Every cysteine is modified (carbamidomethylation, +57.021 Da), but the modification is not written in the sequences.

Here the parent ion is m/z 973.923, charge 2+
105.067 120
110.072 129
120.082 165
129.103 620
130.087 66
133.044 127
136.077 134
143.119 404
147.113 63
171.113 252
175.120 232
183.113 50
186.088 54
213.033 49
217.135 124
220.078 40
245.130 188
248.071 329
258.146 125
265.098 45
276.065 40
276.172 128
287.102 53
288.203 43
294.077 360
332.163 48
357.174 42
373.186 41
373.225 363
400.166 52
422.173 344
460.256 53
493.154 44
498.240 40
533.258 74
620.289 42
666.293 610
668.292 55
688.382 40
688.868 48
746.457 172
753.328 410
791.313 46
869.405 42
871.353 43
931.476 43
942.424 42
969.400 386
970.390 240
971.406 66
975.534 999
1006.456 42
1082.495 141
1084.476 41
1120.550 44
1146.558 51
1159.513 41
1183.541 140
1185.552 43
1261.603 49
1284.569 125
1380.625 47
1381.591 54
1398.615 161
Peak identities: y(2) (294.08), y(3) (422.17), y(5) (666.29), y(6) (753.33), y(8) (969.40), y(9) (1082.50), y(10) (1183.54), y(11) (1284.57), y(12) (1398.62), b(2) (171.11), b(3) (258.15), y(2)-H2O (276.07), y(12)-H2O (1380.63), y(12)-NH3 (1381.59), b(4)-H2O (400.17), a(2) (143.12), int. PF-CO (217.14), int. SC-CO (220.08), int. PF (245.13), int. SC (248.07), int. FK (276.17), int. SPF (332.16), int. PFK (373.23), int. SPFK (460.26), int. SCMN (493.15), int. PFKC (533.26), imm(F) (120.08), imm(C(cam)) (133.04)
Candidate: GISCMNTTLSESPFKCD [99%]
Theoretical neutral mass: 1945.8220 Da
Explained intensity: 57%
Backbone bonds with an ion: 11 of 16
Taxon: Homo sapiens
Measured neutral mass: 1945.831 Da
Residues the ladder does not order: G1-I2, C4-M5, S10-E11, P13-F14, C16-D17

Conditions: Organism(s): Homo sapiens. Sample details: material: cell line; strain: IOSE397. Spectra were acquired by HCD fragmentation.